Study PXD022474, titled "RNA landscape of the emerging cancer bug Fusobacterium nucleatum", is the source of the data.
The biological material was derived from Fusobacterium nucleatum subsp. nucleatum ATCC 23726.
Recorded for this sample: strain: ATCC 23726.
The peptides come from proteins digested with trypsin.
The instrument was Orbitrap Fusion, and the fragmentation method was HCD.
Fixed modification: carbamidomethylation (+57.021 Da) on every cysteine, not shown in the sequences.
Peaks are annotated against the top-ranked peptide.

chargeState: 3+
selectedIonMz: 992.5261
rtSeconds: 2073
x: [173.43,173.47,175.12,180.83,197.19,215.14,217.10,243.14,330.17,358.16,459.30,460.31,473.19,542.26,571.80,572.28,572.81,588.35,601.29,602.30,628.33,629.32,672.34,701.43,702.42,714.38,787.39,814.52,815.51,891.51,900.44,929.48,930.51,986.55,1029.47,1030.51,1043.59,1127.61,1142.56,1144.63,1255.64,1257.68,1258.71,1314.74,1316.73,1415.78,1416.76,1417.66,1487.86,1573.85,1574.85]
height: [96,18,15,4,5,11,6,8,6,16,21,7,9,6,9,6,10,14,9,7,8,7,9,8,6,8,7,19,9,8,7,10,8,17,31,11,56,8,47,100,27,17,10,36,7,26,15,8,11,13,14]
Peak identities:
* 175.12 = y1
* 459.30 = y4
* 588.35 = y5
* 701.43 = y6
* 814.52 = y7
* 986.55 = y9
* 1043.59 = y10
* 1144.63 = y11
* 1314.74 = y13
* 1415.78 = y14
* 1573.85 = y16
* 243.14 = b2
* 358.16 = b3
* 900.44 = b8
* 1029.47 = b9
* 1142.56 = b10
* 1255.64 = b11
* 628.33 = b11 2+
* 1127.61 = y11-NH3
* 215.14 = a2
* 473.19 = DDEI internal
* 1574.85 = y16 M+1
Candidate sequences:
* LEDLAKDDEIIFSATGITGGDLLEGVKR (99%)
PTMs: none; Molecular formula: C130H215N33O46; Monoisotopic mass: 2974.5499 Da; Cleavages seen: 17 of 27; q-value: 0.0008; Protein: Fructose-1,6-bisphosphatase (glpX, D5RCD7); Location: 279-306; Protein's organism: Fusobacterium nucleatum; Measured neutral mass: 2974.556 Da; Order taken from the database: L1-E2, L4-D8, S13-A14, G16-I17, G20-D21, G25-K27